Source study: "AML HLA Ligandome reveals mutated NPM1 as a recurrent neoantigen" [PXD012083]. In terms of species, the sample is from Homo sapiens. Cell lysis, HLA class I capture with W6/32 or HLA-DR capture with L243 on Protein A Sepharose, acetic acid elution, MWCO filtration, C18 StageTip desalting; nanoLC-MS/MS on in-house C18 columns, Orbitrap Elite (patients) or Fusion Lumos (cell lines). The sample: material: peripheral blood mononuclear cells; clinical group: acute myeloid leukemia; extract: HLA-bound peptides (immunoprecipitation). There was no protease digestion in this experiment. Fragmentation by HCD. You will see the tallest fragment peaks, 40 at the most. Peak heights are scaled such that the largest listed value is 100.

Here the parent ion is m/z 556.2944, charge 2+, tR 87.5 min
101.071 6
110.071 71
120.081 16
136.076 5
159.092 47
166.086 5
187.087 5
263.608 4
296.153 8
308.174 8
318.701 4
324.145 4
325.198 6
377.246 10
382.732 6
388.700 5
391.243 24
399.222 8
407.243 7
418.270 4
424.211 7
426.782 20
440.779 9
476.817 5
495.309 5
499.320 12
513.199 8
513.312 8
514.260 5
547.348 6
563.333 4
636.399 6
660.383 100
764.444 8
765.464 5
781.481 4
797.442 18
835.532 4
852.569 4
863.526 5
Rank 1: GAWHPARVAF, probability 99%
Calculated monoisotopic mass: 1110.5723 Da; Bonds covered: 5 of 9; Source protein: Large ribosomal subunit protein uL3 (RPL3, P39023); Protein's organism: Homo sapiens
Peaks accounted for: 101.071: a2; 110.071: Imm-H; 120.081: Imm-F; 159.092: Imm-W; 166.086: y1; 296.153: int WH-CO; 324.145: int WH; 325.198: int PAR; 388.700: b7^2+; 399.222: y7^2+; 563.333: y5; 660.383: y6; 797.442: y7